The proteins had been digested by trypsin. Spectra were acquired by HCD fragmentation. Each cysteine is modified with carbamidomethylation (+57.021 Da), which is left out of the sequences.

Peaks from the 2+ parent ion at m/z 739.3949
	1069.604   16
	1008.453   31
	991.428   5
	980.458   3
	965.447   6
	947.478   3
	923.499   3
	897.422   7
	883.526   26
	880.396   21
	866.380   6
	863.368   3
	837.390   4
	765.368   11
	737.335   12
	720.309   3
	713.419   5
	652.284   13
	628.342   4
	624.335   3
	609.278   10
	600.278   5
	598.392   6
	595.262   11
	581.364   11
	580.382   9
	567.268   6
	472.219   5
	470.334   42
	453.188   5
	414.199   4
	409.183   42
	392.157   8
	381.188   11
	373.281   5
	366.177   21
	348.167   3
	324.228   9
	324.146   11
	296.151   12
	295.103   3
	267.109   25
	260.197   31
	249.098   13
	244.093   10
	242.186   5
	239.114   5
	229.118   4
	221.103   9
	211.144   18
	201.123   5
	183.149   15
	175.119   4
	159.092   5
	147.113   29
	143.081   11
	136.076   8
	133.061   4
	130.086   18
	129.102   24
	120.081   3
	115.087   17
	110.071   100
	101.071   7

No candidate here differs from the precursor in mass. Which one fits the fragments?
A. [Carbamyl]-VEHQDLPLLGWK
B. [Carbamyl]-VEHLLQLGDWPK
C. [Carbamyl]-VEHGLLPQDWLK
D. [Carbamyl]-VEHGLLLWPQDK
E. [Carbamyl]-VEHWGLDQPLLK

E: [Carbamyl]-VEHWGLDQPLLK. Ion matches (b and y): 5 for A, 4 for B, 5 for C, 4 for D and 15 for E.

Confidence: 99%
Peak identities: imm. H (110.07), y4 (470.33), b3 (409.18), y2 (260.20), b8 (1008.45), y1 (147.11), y8 (883.53), internal-EH (267.11), y1-H2O (129.10), b7 (880.40), y1-NH3 (130.09), internal-PL (211.14), a1 (115.09), y9 (1069.60), internal-PL-CO (183.15), internal-EH-H2O (249.10), b5 (652.28), internal-HW-CO (296.15), b6 (765.37), b4 (595.26), a3 (381.19), b1 (143.08), internal-HW (324.15), y5-NH3 (581.36), internal-DQ (244.09), internal-PLL (324.23), imm. Q (101.07), y5 (598.39), a4 (567.27), y2-H2O (242.19), imm. W (159.09), internal-LD-CO (201.12), internal-WGLD (472.22), internal-EH-CO (239.11), y6 (713.42), b8-NH3 (991.43), y3 (373.28), internal-EHW (453.19), internal-GLDQ (414.20), internal-LD (229.12), a8 (980.46)